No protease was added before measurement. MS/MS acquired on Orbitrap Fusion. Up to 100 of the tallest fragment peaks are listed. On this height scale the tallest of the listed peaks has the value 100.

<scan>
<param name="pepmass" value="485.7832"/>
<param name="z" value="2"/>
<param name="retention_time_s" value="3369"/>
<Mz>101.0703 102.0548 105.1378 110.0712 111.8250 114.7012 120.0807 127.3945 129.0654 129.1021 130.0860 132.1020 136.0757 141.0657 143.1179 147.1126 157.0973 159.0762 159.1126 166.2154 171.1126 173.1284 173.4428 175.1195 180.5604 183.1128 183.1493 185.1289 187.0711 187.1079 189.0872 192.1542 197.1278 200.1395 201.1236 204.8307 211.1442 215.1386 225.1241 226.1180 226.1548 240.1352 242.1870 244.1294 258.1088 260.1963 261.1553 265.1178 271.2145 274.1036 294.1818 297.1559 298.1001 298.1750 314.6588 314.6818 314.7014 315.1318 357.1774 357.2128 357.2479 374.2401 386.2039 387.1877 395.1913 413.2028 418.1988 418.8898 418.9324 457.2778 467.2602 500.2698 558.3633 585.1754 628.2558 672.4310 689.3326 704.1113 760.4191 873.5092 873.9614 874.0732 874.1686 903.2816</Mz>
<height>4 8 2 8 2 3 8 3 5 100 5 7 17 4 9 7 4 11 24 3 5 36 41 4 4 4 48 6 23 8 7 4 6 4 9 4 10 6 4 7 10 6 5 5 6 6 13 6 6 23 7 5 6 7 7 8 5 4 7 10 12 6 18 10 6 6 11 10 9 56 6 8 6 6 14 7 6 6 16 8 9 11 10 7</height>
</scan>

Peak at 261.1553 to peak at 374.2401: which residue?
A gap of 113.0848 fits leucine or isoleucine (L/I), residue mass 113.0841.

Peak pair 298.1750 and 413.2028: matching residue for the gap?
The gap equals 115.0278 and corresponds to aspartate (D), which has a residue mass of 115.0269.

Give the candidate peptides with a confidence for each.
* PLSDALLNK 99%

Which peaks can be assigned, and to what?
y1 at 147.1126; y2 at 261.1553; y3 at 374.2401; y5 at 558.3633; y7 at 760.4191; y8 at 873.5092; b2 at 211.1442; b3 at 298.1750; b4 at 413.2028; y1-H2O at 129.1021; y1-NH3 at 130.0860; y2-NH3 at 244.1294; y3-NH3 at 357.2128; b4-H2O at 395.1913; a2 at 183.1493